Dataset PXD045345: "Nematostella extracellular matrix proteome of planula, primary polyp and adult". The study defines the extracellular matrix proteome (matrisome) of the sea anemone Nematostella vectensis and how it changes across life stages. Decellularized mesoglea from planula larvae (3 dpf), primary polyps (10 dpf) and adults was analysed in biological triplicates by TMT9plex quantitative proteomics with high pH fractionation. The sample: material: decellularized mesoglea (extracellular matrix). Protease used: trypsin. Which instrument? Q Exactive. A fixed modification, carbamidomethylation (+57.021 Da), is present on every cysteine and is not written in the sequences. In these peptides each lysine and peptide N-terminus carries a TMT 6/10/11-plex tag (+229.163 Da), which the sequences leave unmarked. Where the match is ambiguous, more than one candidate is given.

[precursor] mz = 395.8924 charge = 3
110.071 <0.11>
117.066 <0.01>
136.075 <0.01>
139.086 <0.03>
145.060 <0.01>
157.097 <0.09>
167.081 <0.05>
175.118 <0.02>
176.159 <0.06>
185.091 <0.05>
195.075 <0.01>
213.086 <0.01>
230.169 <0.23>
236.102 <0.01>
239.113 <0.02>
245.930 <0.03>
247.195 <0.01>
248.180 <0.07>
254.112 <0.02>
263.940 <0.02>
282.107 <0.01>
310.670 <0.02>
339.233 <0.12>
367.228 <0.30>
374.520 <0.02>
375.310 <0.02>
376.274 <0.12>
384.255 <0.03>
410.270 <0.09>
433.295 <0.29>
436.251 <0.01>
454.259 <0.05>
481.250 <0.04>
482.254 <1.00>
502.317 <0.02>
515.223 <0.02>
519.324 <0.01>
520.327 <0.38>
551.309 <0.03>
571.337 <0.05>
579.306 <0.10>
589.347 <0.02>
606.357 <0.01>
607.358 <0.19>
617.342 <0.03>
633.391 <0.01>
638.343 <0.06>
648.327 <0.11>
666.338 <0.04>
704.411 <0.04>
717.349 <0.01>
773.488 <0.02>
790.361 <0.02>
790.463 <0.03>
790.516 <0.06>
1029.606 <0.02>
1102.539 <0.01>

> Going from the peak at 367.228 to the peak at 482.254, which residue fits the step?
Observed difference: 115.026. Matching residue: aspartate (D). Residue mass: 115.027.

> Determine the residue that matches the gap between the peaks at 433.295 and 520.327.
Spacing 87.032 -> serine (S), residue mass 87.032.

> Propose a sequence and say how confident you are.
HDPSSGK (0.99)

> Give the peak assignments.
- y1 +K, 376.274
- y2 +G, 433.295
- y3 +S, 520.327
- y4 +S, 607.358
- y5 +P, 704.411
- b1 +H, 367.228
- b2 +D, 482.254
- b3 +P, 579.306
- b4 +S, 666.338
- y3-H2O, 502.317
- y4-H2O, 589.347
- b4-H2O, 648.327
- a1, 339.233
- a2, 454.259
- a3, 551.309
- a4, 638.343
- internal SG-CO, 117.066
- internal SG, 145.060
- internal PS-CO, 157.097
- internal PS-H2O, 167.081
- internal PS, 185.091
- internal DP, 213.086
- Imm-H, 110.071
- whole tag, 230.169

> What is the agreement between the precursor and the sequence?
The computed m/z is 395.8925; the error is therefore -0.1 ppm.

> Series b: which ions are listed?
b1, b2, b3 and b4.

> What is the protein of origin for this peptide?
Uncharacterized protein (NEMVEDRAFT_v1g212, A7SBZ1), residues 31 to 37.

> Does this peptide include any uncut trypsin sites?
None present.